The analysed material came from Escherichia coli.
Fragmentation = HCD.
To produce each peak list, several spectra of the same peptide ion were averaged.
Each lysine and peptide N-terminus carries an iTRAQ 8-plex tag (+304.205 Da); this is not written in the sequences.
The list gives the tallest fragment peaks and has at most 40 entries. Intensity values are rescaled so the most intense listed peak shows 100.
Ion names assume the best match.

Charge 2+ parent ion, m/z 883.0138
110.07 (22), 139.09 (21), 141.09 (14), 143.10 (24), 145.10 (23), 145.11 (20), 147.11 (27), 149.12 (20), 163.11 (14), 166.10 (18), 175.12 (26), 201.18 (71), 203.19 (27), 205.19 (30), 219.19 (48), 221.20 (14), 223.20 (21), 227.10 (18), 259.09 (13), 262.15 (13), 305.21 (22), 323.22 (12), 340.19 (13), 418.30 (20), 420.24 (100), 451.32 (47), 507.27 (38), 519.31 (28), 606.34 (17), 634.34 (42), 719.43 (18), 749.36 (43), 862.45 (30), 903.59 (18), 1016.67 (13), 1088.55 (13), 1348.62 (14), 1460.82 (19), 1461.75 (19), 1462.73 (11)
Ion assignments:
  451.32 y1 +K
  903.59 y5
  1016.67 y6 +L
  420.24 b1 +D
  519.31 b2 +V
  634.34 b3 +N[Deamidated]
  749.36 b4 +D
  862.45 b5 +L
  1088.55 b7 +PE
  606.34 a3
  340.19 int. LPE
  305.21 intact tag
Top hit: DVN[Deamidated]DLPELLK
Reliability: 99%
Modified residues: deamidation on N3 | Molecular formula: C65[13C]14H133N17[15N]2O25 | Theoretical neutral mass: 1764.0130 Da | Explained intensity: 38% | Taxon: Escherichia coli